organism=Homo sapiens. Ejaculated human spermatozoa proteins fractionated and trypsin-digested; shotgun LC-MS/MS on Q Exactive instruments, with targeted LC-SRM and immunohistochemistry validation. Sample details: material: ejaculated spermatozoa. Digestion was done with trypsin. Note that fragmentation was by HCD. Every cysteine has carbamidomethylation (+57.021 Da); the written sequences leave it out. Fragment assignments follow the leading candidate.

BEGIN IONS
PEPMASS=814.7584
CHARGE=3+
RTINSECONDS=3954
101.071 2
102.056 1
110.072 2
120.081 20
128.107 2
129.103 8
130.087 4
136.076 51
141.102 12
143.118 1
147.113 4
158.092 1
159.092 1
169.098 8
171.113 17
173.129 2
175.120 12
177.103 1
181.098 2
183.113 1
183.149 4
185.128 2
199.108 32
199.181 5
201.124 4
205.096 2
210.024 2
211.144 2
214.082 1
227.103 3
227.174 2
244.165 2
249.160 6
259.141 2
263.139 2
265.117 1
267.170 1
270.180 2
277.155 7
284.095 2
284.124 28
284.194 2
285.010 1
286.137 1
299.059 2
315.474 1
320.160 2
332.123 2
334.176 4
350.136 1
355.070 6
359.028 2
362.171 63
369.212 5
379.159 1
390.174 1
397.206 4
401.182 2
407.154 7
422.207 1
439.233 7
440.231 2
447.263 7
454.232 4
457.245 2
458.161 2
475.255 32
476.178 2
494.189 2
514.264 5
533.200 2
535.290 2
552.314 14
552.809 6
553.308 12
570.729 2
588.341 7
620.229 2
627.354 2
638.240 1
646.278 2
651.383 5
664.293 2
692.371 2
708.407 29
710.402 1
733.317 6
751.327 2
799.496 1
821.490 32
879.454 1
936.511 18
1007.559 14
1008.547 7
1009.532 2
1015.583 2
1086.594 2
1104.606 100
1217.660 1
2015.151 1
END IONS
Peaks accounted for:
| m/z | ion |
|---|---|
| 120.081 | imm F |
| 136.076 | imm Y |
| 141.102 | internal PA-CO |
| 158.092 | y1-NH3 |
| 169.098 | internal PA |
| 171.113 | a2 |
| 173.129 | internal SI-CO |
| 175.120 | y1 |
| 177.103 | internal GF-CO |
| 181.098 | b2-H2O |
| 183.113 | internal SI-H2O |
| 183.149 | internal IP-CO |
| 199.108 | b2 |
| 199.181 | internal II-CO |
| 201.124 | internal SI |
| 205.096 | internal GF |
| 211.144 | internal IP |
| 227.174 | internal II |
| 249.160 | internal YI-CO |
| 259.141 | y2-NH3 |
| 263.139 | internal VY |
| 265.117 | internal YT |
| 270.180 | internal LGV |
| 277.155 | internal YI |
| 284.124 | internal PAD |
| 332.123 | internal FDS-H2O |
| 334.176 | a3 |
| 350.136 | internal FDS |
| 362.171 | b3 |
| 369.212 | internal SIPA |
| 379.159 | internal SSGF |
| 397.206 | internal IPAD |
| 407.154 | internal SGFD |
| 422.207 | y3-NH3 |
| 439.233 | y3 |
| 447.263 | a4 |
| 454.232 | internal PADLG |
| 457.245 | b4-H2O |
| 475.255 | b4 |
| 535.290 | y4-NH3 |
| 552.314 | y4 |
| 552.809 | y10²⁺ |
| 588.341 | b5 |
| 627.354 | b6-H2O |
| 651.383 | y5 |
| 708.407 | y6 |
| 821.490 | y7 |
| 936.511 | y8 |
| 1007.559 | y9 |
| 1086.594 | y10-H2O |
| 1104.606 | y10 |
Possible peptides:
1) [+42.0106]-GVYIIGSSGFDSIPADLGVIYTR, probability 0.99
Mods: acetylation on the N-terminus; Molecular formula: C112H172N26O35; Precursor mass error: +2.3 ppm; Share of listed intensity explained: 83%; Bonds covered: 13 of 22; Organism: Homo sapiens; Observed mass: 2441.253 Da